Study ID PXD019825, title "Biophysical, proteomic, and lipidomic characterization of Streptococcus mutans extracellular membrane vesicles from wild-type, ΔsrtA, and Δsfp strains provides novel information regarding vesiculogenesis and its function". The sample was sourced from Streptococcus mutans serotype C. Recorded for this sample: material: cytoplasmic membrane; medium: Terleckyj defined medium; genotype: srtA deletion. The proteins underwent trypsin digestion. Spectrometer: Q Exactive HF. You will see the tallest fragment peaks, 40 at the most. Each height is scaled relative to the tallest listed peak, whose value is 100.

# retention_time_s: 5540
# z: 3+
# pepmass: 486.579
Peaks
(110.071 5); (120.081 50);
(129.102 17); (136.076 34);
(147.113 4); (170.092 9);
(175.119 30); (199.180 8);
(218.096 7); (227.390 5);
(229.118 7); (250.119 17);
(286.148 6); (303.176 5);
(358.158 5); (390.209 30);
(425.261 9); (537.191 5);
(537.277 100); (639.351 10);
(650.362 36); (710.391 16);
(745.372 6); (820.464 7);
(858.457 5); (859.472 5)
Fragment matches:
175.119	y_1
303.176	y_2
390.209	y_3
537.277	y_4
650.362	y_5
820.464	y_7
286.148	y_2-NH3
218.096	a_2
120.081	imm. F
Likeliest peptide: NMGSTFGLIFSQR
Match probability: 99%
Lower-ranked matches: none
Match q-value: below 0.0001 | From protein: Adenylosuccinate lyase (purB, P72478) | Species: Streptococcus mutans